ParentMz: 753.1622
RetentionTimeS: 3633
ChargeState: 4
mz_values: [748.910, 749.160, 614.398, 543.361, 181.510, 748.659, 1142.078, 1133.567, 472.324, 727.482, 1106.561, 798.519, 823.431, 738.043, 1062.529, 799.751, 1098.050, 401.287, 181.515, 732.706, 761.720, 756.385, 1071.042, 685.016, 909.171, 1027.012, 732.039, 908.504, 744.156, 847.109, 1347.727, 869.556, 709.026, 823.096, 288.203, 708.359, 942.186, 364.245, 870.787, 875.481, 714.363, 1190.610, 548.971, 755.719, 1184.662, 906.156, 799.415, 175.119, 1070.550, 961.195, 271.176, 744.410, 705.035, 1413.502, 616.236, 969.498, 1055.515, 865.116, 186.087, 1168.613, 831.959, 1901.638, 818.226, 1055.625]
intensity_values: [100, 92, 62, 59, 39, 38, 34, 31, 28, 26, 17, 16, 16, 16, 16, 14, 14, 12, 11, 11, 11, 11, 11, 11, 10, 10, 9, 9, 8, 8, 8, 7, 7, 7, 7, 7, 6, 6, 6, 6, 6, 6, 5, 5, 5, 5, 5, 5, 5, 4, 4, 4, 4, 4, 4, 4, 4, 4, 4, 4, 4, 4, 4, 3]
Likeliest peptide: QGTVARPGGYVVNLLHYEDAAALAAAILR - 99%
PTMs: none | Elemental formula: C135H217N39O39 | Error: +0.0 ppm | Explained intensity: 77% | Taxon: Chlamydomonas reinhardtii | Observed mass: 3008.620 Da
Interpreted peaks: 175.119 [y1]; 186.087 [b2]; 271.176 [y2-NH3]; 288.203 [y2]; 364.245 [y7^2]; 401.287 [y3]; 472.324 [y4]; 543.361 [y5]; 614.398 [y6]; 714.363 [b20^3]; 727.482 [y7]; 738.043 [b21^3]; 748.659 [p-H2O^4]; 748.910 [p-NH3^4]; 749.160 [p-NH3^4 isotope]; 761.720 [b22^3]; 798.519 [y8]; 799.415 [b23^3]; 823.096 [b24^3]; 823.431 [b24^3 isotope]; 831.959 [b16^2]; 869.556 [y9]; 875.481 [y25^3]; 908.504 [y26^3]; 942.186 [y27^3]; 961.195 [y28^3]; 969.498 [b10-H2O]; 1027.012 [b19-NH3^2]; 1055.625 [y11]; 1062.529 [b20-NH3^2]; 1071.042 [b20^2]; 1098.050 [b21-NH3^2]; 1106.561 [b21^2]; 1133.567 [b22-NH3^2]; 1142.078 [b22^2]; 1168.613 [b12-NH3]; 1184.662 [y12]; 1347.727 [y13]

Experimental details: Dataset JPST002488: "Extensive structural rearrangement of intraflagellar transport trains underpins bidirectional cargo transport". The sample originates from Chlamydomonas reinhardtii. Experimental condition: strain: CC-4422 (dhc1b-3, mt+); genotype: dhc1b-3 temperature-sensitive dynein-2 heavy chain mutant; material: cilia; treatment: 34 °C for 10 hours, in situ DSSO cross-linking; medium: Tris-acetate-phosphate (TAP); extract: DSSO cross-linked peptides, size exclusion chromatography fraction; fraction: SEC A4. Enzyme: trypsin. For these measurements the instrument was Orbitrap Eclipse.